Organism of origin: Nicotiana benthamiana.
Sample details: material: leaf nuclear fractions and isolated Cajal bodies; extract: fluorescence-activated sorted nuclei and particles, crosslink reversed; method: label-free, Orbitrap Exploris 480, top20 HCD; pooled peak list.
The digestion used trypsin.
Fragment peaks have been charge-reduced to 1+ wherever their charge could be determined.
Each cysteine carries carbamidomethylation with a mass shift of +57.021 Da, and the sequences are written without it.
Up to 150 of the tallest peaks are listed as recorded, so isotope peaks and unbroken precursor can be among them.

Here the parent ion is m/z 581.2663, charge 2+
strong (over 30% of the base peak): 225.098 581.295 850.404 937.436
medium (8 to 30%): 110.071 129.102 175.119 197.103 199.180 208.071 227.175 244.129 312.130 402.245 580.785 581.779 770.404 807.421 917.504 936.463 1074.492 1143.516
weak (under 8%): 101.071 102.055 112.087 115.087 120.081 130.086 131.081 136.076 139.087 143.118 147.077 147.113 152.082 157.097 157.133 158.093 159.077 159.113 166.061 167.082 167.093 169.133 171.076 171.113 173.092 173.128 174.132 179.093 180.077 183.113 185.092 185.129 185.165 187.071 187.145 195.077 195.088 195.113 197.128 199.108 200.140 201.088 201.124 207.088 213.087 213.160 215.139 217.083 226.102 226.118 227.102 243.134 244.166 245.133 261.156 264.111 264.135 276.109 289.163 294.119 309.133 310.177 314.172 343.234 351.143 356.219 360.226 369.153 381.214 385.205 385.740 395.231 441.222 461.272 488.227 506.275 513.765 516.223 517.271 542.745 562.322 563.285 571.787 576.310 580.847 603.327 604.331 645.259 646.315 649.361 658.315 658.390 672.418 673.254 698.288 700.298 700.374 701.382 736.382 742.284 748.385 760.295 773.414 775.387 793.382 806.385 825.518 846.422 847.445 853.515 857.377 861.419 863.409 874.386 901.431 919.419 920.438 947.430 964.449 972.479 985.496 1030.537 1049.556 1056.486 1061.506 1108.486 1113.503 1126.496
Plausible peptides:
1. SHSGFEDIGGR, 99%
Chemical formula: C48H72N16O18; Intensity explained: 46%; Backbone bonds with an ion: 9 of 10
Marked peaks: immonium E 102.06; immonium H 110.07; immonium R-NH3 112.09; immonium F 120.08; IG-CO internal 143.12; y_1-NH3 158.09; IG internal 171.11; y_1 175.12; a_2 197.10; b_2-H2O 207.09; b_2 225.10; b_2 isotope 226.10; y_3 289.16; b_3-H2O 294.12; b_3 312.13; b_4-H2O 351.14; b_4 369.15; y_4 402.25; a_5 488.23; b_5 516.22; y_5 517.27; b_6 645.26; y_6 646.32; b_7-H2O 742.28; b_7 760.30; y_7 793.38; y_8 850.40; y_9-H2O 919.42; y_9 937.44; y_10-H2O 1056.49; y_10 1074.49